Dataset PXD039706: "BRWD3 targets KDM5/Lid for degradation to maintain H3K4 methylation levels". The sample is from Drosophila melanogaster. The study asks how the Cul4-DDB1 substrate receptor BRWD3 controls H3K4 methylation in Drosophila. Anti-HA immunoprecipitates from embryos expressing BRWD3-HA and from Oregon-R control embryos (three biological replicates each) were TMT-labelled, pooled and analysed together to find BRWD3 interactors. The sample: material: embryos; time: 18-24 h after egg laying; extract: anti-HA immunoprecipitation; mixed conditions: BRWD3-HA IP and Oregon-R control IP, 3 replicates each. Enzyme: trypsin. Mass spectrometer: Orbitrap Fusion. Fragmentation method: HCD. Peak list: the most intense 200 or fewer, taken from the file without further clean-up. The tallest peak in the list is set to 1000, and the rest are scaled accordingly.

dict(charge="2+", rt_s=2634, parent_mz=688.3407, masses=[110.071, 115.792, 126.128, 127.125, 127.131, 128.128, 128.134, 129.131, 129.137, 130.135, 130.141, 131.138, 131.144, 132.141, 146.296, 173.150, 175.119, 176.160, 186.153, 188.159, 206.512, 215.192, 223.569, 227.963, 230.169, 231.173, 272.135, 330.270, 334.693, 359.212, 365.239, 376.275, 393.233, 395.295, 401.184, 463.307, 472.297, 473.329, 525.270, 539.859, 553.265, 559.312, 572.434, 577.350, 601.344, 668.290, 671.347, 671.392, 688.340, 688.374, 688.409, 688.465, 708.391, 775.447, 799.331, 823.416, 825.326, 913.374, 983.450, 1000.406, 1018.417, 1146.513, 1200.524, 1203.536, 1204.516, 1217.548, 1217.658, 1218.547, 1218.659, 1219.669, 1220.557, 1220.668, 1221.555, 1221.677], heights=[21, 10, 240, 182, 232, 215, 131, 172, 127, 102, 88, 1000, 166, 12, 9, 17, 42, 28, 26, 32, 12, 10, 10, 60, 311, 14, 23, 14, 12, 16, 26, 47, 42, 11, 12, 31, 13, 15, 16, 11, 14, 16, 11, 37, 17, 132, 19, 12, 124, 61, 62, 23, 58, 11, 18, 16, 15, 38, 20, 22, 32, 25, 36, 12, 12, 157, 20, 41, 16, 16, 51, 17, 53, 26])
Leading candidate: (+229.16)-YC(+57.02)DMNSK(+229.16) - high
Elemental formula: C52[13C]8H96N12[15N]2O18S2; Theoretical neutral mass: 1374.6678 Da; Precursor error: -0.7 ppm; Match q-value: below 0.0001
Matched peaks: 126.128 reporter | 127.125 reporter | 127.131 reporter | 128.128 reporter | 128.134 reporter | 129.131 reporter | 129.137 reporter | 130.135 reporter | 130.141 reporter | 131.138 reporter | 131.144 reporter | 132.141 reporter+i | 230.169 intact tag | 231.173 intact tag+i | 365.239 a1 | 376.275 y1 | 393.233 b1 | 463.307 y2 | 525.270 a2 | 553.265 b2 | 577.350 y3 | 668.290 b3 | 688.340 prec^2 | 708.391 y4 | 799.331 b4 | 823.416 y5 | 913.374 b5 | 983.450 y6 | 1000.406 b6